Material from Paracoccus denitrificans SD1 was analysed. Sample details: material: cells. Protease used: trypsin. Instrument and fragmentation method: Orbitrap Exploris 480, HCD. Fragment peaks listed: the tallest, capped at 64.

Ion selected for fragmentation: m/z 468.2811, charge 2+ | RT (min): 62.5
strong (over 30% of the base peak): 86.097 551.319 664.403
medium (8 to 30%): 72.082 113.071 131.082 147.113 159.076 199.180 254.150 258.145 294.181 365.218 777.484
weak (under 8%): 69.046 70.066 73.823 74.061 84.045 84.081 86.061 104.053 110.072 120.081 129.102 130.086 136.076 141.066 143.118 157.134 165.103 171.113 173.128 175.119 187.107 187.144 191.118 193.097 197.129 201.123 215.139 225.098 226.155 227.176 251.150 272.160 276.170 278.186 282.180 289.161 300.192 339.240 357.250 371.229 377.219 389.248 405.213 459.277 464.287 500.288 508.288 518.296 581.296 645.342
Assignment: GTLISVAFK
P(correct): 99%
Chemical formula: C44H74N10O12
Calculated mass: 934.5488 Da
From protein: Mammalian cell entry related domain protein (Pden_2692, A1B5I5)
Species: Paracoccus denitrificans
Precursor neutral mass: 934.548 Da
Annotation:
72.082	Imm-V
74.061	Imm-T
84.081	Imm-K-NH3
86.097	Imm-L/I
120.081	Imm-F
129.102	y1-H2O
130.086	y1-NH3
131.082	a2
141.066	b2-H2O
143.118	int(VA-CO)
147.113	y1
159.076	b2
171.113	int(VA)
173.128	int(IS-CO)
187.107	int(SV)
187.144	int(TL-CO)
197.129	int(TL-H2O)
199.180	int(LI-CO)
201.123	int(IS)
215.139	int(TL)
227.176	int(LI)
254.150	b3-H2O
258.145	int(SVA)
272.160	b3
276.170	y2-H2O
282.180	int(ISV-H2O)
294.181	y2
300.192	int(ISV)
365.218	y3
371.229	int(ISVA)
389.248	y7++
405.213	int(SVAF)
459.277	prec-H2O++
464.287	y4
551.319	y5
664.403	y6
777.484	y7